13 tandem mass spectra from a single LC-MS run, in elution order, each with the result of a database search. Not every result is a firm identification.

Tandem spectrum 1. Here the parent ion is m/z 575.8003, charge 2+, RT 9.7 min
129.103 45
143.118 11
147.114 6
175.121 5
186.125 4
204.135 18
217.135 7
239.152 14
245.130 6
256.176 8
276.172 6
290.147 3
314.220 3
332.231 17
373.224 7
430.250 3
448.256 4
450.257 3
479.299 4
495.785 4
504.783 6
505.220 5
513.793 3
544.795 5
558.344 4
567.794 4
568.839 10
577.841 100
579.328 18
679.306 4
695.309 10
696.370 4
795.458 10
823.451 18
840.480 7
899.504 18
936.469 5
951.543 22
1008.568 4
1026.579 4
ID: SKEGNFGINGK, probability 60%
Matched peaks: y1+ 147.114, y2+ 204.135, y1-H2O+ 129.103, y2-H2O+ 186.125

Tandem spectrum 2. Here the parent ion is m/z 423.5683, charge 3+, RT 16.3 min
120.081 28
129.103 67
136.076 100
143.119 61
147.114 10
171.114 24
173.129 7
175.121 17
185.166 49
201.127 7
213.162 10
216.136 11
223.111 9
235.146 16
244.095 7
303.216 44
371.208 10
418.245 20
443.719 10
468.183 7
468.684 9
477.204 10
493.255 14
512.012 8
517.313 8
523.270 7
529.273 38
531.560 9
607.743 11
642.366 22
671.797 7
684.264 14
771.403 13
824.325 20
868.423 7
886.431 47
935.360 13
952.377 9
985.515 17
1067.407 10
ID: AVIVDEIGTHSK, probability 99%
Chemical formula: C55H93N15O19
Theoretical neutral mass: 1267.6772 Da
Matched peaks: y1+ 147.114, y3+ 371.208, y5+ 529.273, y6+ 642.366, y7+ 771.403, y8+ 886.431, y8++ 443.719, y9+ 985.515, y9++ 493.255, b2+ 171.114, y1-H2O+ 129.103, y2-H2O+ 216.136, y8-H2O+ 868.423, a2+ 143.119

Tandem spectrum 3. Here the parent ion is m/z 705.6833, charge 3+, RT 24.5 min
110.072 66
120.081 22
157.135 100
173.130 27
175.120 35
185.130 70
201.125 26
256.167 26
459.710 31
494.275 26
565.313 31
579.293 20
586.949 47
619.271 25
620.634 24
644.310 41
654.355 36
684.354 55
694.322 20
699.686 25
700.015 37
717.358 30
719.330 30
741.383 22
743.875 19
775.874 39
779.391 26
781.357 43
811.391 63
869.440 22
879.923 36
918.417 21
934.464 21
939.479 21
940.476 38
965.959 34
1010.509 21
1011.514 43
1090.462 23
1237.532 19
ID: AIATHALSIFGDHSDVM(+15.99)SAR, probability 99%
Chemical formula: C90H143N27O30S
Theoretical neutral mass: 2114.0215 Da
Matched peaks: y1+ 175.120, y5+ 579.293, y6+ 694.322, y7+ 781.357, y8+ 918.417, y8++ 459.710, y10+ 1090.462, y11+ 1237.532, y11++ 619.271, y13++ 719.330, y14++ 775.874, y15++ 811.391, y16++ 879.923, y17+++ 620.634, y18++ 965.959, y18+++ 644.310, b2+ 185.130, b3+ 256.167, b5+ 494.275, b6+ 565.313, y7-CH4SO+ 717.358, y14-CH4SO++ 743.875, y15-CH4SO++ 779.391, a2+ 157.135, p-CH4SO+++ 684.354, p-H2O+++ 699.686, p-NH3+++ 700.015, internal-LS-CO 173.130, internal-LS 201.125, imm H 110.072, imm F 120.081

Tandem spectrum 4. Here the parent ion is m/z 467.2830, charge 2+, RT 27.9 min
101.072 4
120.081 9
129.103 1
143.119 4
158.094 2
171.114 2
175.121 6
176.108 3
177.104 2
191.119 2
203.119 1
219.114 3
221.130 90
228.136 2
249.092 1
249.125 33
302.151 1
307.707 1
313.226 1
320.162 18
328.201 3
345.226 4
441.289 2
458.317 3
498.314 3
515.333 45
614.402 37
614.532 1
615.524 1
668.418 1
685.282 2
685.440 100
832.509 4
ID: TFAVGLGLR, probability 99%
Chemical formula: C43H72N12O11
Theoretical neutral mass: 932.5444 Da
Matched peaks: y1+ 175.121, y3+ 345.226, y5+ 515.333, y6+ 614.402, y6++ 307.707, y7+ 685.440, y8+ 832.509, b2+ 249.125, b3+ 320.162, y1-NH3+ 158.094, y3-NH3+ 328.201, y4-NH3+ 441.289, y7-NH3+ 668.418, b3-H2O+ 302.151, a2+ 221.130, internal-AV-CO 143.119, internal-AV 171.114, internal-FA-CO 191.119, internal-FA 219.114, internal-AVG 228.136, imm F 120.081

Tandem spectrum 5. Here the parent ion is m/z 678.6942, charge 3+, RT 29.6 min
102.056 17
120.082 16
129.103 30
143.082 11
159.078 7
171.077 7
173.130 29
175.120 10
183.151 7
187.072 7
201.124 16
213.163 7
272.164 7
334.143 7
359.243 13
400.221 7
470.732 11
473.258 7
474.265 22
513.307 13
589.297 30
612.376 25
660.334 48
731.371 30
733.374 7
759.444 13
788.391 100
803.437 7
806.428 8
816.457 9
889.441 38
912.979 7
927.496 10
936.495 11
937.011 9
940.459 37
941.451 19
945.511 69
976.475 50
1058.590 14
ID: AAEKLVFGELSTGAADDLAR, probability 99%
Chemical formula: C88H144N24O31
Theoretical neutral mass: 2033.0429 Da
Matched peaks: y1+ 175.120, y3+ 359.243, y4+ 474.265, y5+ 589.297, y6+ 660.334, y7+ 731.371, y8+ 788.391, y9+ 889.441, y10+ 976.475, b2+ 143.082, b4+ 400.221, b5+ 513.307, b6+ 612.376, b7+ 759.444, b9+ 945.511, b9++ 473.258, b10+ 1058.590, b9-H2O+ 927.496, internal-TG 159.078, internal-LS-CO 173.130, internal-GE 187.072, internal-LS 201.124, internal-LV 213.163, internal-FGE 334.143, imm E 102.056, imm F 120.082

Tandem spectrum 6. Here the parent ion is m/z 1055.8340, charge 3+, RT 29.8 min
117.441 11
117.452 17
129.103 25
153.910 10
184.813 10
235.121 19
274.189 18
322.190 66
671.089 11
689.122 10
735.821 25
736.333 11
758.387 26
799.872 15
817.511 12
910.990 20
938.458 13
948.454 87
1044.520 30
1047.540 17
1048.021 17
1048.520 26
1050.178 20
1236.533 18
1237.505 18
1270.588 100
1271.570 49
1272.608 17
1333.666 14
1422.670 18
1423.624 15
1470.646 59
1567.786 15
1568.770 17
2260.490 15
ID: RAMWVNPWNDPSIKPHSYAAYEDDFR, probability 60%
Matched peaks: y2+ 322.190, y10+ 1236.533, y12+ 1470.646, y12++ 735.821, y13++ 799.872, y16++ 948.454, b6+ 758.387, b10+ 1270.588, b13+ 1567.786, b24++ 1422.670, p-NH3+++ 1050.178, internal-PH 235.121

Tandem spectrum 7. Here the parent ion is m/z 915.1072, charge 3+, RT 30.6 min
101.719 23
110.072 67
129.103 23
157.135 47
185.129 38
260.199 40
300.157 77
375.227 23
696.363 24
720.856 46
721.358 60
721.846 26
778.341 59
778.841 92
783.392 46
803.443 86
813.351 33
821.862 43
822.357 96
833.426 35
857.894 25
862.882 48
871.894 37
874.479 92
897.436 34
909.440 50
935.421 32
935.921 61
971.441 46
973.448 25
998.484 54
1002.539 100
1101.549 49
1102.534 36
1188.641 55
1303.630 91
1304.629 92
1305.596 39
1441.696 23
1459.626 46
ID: MDNDRDLLQMAHDSVQAGGSGLSIGR, probability 90%
Chemical formula: C110H183N37O41S2
Theoretical neutral mass: 2742.2814 Da
Matched peaks: y9+ 803.443, y10+ 874.479, y11+ 1002.539, y13+ 1188.641, b8+ 973.448, b13++ 778.341, b14++ 821.862, b16++ 935.421, b14-NH3++ 813.351, b15-NH3++ 862.882, p-NH3+++ 909.440, imm H 110.072, b13++ M+1 778.841, b16++ M+1 935.921

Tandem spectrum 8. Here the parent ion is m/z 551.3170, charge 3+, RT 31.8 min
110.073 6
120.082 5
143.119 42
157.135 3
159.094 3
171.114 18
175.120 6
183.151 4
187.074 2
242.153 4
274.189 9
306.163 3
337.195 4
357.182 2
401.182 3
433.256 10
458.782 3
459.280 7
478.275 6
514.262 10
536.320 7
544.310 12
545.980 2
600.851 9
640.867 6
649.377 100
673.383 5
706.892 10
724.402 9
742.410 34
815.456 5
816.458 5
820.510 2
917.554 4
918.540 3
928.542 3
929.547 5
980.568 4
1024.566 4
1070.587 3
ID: REDIPILAAHFLTR, probability 99%
Chemical formula: C75H122N22O20
Theoretical neutral mass: 1650.9206 Da
Matched peaks: y1+ 175.120, y4+ 536.320, y5+ 673.383, y5++ 337.195, y7+ 815.456, y8+ 928.542, b3+ 401.182, b4+ 514.262, b5++ 306.163, b6+ 724.402, imm H 110.073, imm F 120.082, y7+ M+1 816.458

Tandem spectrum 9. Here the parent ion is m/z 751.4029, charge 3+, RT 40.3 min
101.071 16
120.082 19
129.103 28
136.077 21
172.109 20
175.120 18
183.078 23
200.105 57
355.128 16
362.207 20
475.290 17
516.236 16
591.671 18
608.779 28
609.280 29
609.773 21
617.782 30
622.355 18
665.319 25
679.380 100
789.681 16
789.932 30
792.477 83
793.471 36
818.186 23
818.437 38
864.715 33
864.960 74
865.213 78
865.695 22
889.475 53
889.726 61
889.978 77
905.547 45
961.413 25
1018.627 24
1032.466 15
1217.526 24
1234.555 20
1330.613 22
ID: QADGAPHTAEAGQLILGFLGASK, probability 90%
Chemical formula: C99H158N28O32
Theoretical neutral mass: 2251.1597 Da
Matched peaks: y4+ 362.207, y5+ 475.290, y6+ 622.355, y7+ 679.380, y8+ 792.477, y9+ 905.547, y10+ 1018.627, b2+ 200.105, b13+ 1234.555, b13++ 617.782, y1-H2O+ 129.103, b2-NH3+ 183.078, b4-NH3+ 355.128, b10-NH3+ 961.413, b11-NH3+ 1032.466, b11-H2O++ 516.236, b13-NH3+ 1217.526, b13-H2O++ 608.779, b14-NH3+ 1330.613, b14-H2O++ 665.319, a1+ 101.071, a2+ 172.109, imm F 120.082, b13-H2O++ M+1 609.280

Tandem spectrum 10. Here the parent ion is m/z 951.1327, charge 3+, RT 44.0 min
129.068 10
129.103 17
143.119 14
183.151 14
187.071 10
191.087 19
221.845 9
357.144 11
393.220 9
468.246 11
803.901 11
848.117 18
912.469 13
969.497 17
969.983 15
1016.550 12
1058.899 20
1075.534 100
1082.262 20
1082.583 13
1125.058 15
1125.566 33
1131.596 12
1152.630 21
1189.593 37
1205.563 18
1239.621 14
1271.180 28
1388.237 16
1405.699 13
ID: ADSTVEVPDLFNMTEEQMLALGRER, probability 60%
Matched peaks: y16++ 969.497, y18++ 1075.534, y19++ 1125.058, y20++ 1189.593, b2+ 187.071, b4-H2O+ 357.144, y19++ M+1 1125.566

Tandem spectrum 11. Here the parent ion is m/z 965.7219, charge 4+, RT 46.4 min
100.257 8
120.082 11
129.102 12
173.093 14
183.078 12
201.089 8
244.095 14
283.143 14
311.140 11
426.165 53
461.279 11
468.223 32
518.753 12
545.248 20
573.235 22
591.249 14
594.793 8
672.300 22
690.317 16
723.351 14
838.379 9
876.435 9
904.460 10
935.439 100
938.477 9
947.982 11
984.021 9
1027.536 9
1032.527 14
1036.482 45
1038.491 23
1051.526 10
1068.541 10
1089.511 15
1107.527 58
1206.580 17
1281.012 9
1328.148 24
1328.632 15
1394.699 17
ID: EAGADFVGGDDLIEKVKGGFLDFDSAVATPDMMASVGK, probability 90%
Chemical formula: C169H263N41O58S2
Theoretical neutral mass: 3858.8332 Da
Matched peaks: y5+ 461.279, y7+ 723.351, y8+ 838.379, y9+ 935.439, y9++ 468.223, y10+ 1036.482, y10++ 518.753, y11+ 1107.527, y12+ 1206.580, y30+++ 1038.491, b2+ 201.089, b6+ 591.249, b7+ 690.317, y1-H2O+ 129.102, y11-H2O+ 1089.511, y11-H2O++ 545.248, y12-H2O++ 594.793, b2-H2O+ 183.078, b4-H2O+ 311.140, b5-H2O+ 426.165, b6-H2O+ 573.235, b7-H2O+ 672.300, b21-NH3++ 1051.526, a2+ 173.093, internal-GAD 244.095, imm F 120.082

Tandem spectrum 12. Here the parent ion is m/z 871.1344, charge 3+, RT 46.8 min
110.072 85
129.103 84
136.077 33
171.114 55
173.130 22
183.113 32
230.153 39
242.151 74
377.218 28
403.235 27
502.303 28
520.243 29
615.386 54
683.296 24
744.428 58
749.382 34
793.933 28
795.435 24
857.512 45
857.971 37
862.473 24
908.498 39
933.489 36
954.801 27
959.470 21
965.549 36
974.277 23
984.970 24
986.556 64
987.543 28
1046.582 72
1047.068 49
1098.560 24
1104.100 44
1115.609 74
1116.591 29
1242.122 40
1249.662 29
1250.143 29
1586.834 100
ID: LGAYDYITKPFNLEELELVVER, probability 99%
Chemical formula: C121H187N27O37
Theoretical neutral mass: 2610.3581 Da
Matched peaks: y3+ 403.235, y4+ 502.303, y5+ 615.386, y6+ 744.428, y7+ 857.512, y8+ 986.556, y9+ 1115.609, y13+ 1586.834, y13++ 793.933, y14++ 857.971, y15++ 908.498, y17++ 1046.582, y18++ 1104.100, y21++ 1249.662, b2+ 171.114, b3+ 242.151, b5+ 520.243, b6+ 683.296, y9-NH3+ 1098.560, internal-TK 230.153, imm Y 136.077

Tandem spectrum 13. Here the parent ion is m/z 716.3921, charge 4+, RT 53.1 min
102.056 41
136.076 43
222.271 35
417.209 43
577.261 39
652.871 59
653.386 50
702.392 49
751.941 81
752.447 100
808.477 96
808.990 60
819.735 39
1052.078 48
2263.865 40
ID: ELGYALNDEELLVVFEAVKQLADRK, probability 60%
Matched peaks: y11++ 652.871, y12++ 702.392, y13++ 751.941, y14++ 808.477, a1+ 102.056, imm Y 136.076, y13++ M+1 752.447

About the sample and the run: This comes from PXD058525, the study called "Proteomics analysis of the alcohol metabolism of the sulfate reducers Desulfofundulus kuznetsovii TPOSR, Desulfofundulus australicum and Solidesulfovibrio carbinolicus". Conditions of this sample: material: cells; genotype: wild type; treatment: electron donor: ethanol; dose: 20 mM; medium: sulfate basal medium with cobalt and vitamin B12; time: mid-exponential phase. The digestion used trypsin. The mass spectrometer used was Orbitrap Exploris 480, with HCD as the fragmentation method.